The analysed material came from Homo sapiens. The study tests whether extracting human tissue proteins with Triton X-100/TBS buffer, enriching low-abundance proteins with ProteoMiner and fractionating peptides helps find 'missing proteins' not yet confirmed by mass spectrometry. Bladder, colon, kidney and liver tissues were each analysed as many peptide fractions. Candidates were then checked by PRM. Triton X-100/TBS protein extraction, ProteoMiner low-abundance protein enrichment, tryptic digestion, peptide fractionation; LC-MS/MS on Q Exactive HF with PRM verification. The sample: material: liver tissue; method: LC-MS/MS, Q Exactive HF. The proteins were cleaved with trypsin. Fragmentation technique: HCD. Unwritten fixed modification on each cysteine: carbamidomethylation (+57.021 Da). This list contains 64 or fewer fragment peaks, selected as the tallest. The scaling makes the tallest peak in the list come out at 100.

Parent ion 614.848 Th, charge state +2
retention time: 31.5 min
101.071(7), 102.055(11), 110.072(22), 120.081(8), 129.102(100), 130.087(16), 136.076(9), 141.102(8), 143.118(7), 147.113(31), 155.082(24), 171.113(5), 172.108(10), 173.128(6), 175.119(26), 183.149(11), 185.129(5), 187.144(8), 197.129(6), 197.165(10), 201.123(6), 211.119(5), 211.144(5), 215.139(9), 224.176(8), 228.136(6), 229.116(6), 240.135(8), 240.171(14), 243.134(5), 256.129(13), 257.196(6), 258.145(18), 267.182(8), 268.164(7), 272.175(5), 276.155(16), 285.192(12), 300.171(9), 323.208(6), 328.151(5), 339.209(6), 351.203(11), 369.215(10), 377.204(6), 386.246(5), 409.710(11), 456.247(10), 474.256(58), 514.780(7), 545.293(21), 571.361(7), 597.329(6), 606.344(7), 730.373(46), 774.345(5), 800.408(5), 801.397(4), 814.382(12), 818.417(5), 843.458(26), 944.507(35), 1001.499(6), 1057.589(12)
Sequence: [Carbamyl]-KITIGQAPTEK
Certainty: almost certain
Modified residues: carbamylation on the N-terminus | Chemical formula: C53H93N15O18 | Backbone bonds with an ion: 9 of 10 | Protein match: C-1-tetrahydrofolate synthase, cytoplasmic (MTHFD1, P11586) | Taxon: Homo sapiens | Neutral mass: 1227.681 Da
Annotation:
101.071(7) (immonium Q), 102.055(11) (immonium E), 110.072(22) (none), 120.081(8) (none), 129.102(100) (y(1)-18), 130.087(16) (y(1)-17), 136.076(9) (none), 141.102(8) (none), 143.118(7) (internal-IG-28), 147.113(31) (y(1)), 155.082(24) (none), 171.113(5) (internal-IG), 172.108(10) (b(1)), 173.128(6) (none), 175.119(26) (none), 183.149(11) (none), 185.129(5) (none), 187.144(8) (internal-IT-28), 197.129(6) (internal-IT-18), 197.165(10) (none), 201.123(6) (none), 211.119(5) (none), 211.144(5) (none), 215.139(9) (internal-IT), 224.176(8) (none), 228.136(6) (none), 229.116(6) (none), 240.135(8) (none), 240.171(14) (none), 243.134(5) (none), 256.129(13) (none), 257.196(6) (a(2)), 258.145(18) (y(2)-18), 267.182(8) (b(2)-18), 268.164(7) (b(2)-17), 272.175(5) (none), 276.155(16) (y(2)), 285.192(12) (b(2)), 300.171(9) (none), 323.208(6) (none), 328.151(5) (internal-PTE), 339.209(6) (none), 351.203(11) (none), 369.215(10) (b(3)-17), 377.204(6) (y(3)), 386.246(5) (none), 409.710(11) (none), 456.247(10) (y(4)-18), 474.256(58) (y(4)), 514.780(7) (none), 545.293(21) (y(5)), 571.361(7) (none), 597.329(6) (none), 606.344(7) (none), 730.373(46) (y(7)), 774.345(5) (none), 800.408(5) (none), 801.397(4) (none), 814.382(12) (none), 818.417(5) (none), 843.458(26) (y(8)), 944.507(35) (y(9)), 1001.499(6) (none), 1057.589(12) (y(10))